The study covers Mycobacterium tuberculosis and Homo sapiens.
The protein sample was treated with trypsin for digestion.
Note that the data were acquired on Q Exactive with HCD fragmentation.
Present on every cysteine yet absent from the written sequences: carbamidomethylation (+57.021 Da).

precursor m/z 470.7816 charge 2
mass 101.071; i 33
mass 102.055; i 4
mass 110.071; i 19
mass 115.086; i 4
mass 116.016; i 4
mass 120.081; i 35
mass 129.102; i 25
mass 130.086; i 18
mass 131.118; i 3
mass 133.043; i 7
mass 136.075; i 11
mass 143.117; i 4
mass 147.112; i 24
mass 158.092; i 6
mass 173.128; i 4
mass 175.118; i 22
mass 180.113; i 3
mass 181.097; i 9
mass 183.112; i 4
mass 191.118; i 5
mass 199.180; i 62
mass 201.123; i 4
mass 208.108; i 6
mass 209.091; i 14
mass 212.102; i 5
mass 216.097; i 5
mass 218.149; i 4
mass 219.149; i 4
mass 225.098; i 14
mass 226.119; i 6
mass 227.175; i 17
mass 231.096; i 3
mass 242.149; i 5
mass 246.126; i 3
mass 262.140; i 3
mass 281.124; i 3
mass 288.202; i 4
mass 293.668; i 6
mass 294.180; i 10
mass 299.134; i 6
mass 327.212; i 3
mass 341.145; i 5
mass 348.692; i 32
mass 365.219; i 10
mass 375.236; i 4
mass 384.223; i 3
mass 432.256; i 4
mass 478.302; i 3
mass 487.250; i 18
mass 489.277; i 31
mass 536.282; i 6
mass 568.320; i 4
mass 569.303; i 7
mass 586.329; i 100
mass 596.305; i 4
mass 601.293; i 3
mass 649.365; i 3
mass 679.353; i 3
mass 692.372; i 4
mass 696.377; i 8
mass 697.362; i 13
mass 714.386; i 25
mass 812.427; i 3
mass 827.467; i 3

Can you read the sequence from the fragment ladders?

With a charge of 2+, the precursor at m/z 470.7816 amounts to 939.549 Da as a neutral molecule.

y ladder as read from the C-terminus, with water plus a proton (19.018) as the base:
y1 175.118: +156.100 = R
y2 288.202: +113.084 = L/I
y3 375.236: +87.034 = S
y4 432.256: +57.020 = G
y5 489.277: +57.021 = G
y6 586.329: +97.052 = P
y7 714.386: +128.057 = Q
y8 827.467: +113.081 = L/I
Final y -> MH+: 113.09 = L/I

The matching sequence is LIQPGGSLR, which has a calculated mass of 939.550 Da. These steps cannot tell L from I.

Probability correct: 99%
Peak assignments:
y6: 586.329
a2: 199.180
Imm-Q: 101.071
y7-H2O²⁺: 348.692
y5: 489.277
y7: 714.386
y1: 175.118
b2: 227.175
y7-NH3: 697.362
y7-H2O: 696.377
y6-NH3: 569.303
y6²⁺: 293.668
y1-NH3: 158.092
int. PGGS: 299.134
int. QP: 226.119
int. PGG: 212.102
int. IQ: 242.149
y2: 288.202
int. SL: 201.123
y4: 432.256
int. SL-H2O: 183.112
y3: 375.236
int. SL-CO: 173.128
y6-H2O: 568.320
y8: 827.467